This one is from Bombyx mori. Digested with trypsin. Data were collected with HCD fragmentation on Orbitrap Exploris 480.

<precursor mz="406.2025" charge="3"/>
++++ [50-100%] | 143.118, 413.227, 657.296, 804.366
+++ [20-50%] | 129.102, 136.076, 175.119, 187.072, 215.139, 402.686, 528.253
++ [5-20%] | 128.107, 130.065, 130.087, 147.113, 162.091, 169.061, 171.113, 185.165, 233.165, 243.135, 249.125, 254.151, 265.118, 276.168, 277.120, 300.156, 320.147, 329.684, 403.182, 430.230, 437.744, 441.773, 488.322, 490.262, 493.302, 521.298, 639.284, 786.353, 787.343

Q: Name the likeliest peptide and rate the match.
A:
- IEGIFEDHTR | 0.99

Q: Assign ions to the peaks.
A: int(GI-CO) = 143.118, int(EG-H2O) = 169.061, int(GI) = 171.113, y1 = 175.119, int(EG) = 187.072, a2 = 215.139, b2 = 243.135, int(FE-CO) = 249.125, y2 = 276.168, int(FE) = 277.120, b3 = 300.156, y5-H2O²⁺ = 320.147, y6²⁺ = 402.686, y3 = 413.227, y4 = 528.253, y5-H2O = 639.284, y5 = 657.296, y6-NH3 = 787.343

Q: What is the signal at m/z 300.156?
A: m/z 300.156: b3, the first 3 residues (IEG), charge 1+.